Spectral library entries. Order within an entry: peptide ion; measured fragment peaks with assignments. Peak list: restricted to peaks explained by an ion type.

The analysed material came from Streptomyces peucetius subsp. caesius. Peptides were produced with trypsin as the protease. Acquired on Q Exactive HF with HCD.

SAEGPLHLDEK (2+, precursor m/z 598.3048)
(84.045,23%) = E-H2O immonium
(84.081,62%) = K-NH3 immonium
(86.097,46%) = L/I immonium
(102.055,26%) = E immonium
(110.072,40%) = H immonium
(129.103,93%) = y(1)-H2O
(130.086,16%) = y(1)-NH3
(131.082,100%) = a(2)
(147.113,31%) = y(1)
(155.082,12%) = int. GP
(159.077,72%) = b(2)
(251.150,11%) = int. LH
(258.144,48%) = y(2)-H2O
(276.156,36%) = y(2)
(391.183,12%) = y(3)
(504.265,12%) = y(4)
(641.331,30%) = y(5)
(851.463,15%) = y(7)
(908.486,29%) = y(8)
(920.452,14%) = b(9)
Certainty: 99%

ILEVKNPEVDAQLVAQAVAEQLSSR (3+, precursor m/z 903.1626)
(199.181,48%) = a(2)
(200.103,24%) = int. AQ
(227.175,45%) = b(2)
(262.150,24%) = y(2)
(315.130,17%) = int. DAQ
(349.184,33%) = y(3)
(356.218,34%) = b(3)
(462.266,25%) = y(4)
(569.312,17%) = b(10)++
(590.323,30%) = y(5)
(668.858,21%) = b(12)++
(697.426,17%) = b(6)
(719.368,45%) = y(6)
(725.395,25%) = b(13)++
(790.405,82%) = y(7)
(889.479,100%) = y(8)
(923.514,16%) = b(8)
(960.510,71%) = y(9)
(1071.553,16%) = y(10)-NH3
(1088.569,51%) = y(10)
(1159.608,95%) = y(11)
(1208.658,15%) = b(11)
(1258.667,31%) = y(12)
(1336.714,15%) = b(12)
Certainty: 99%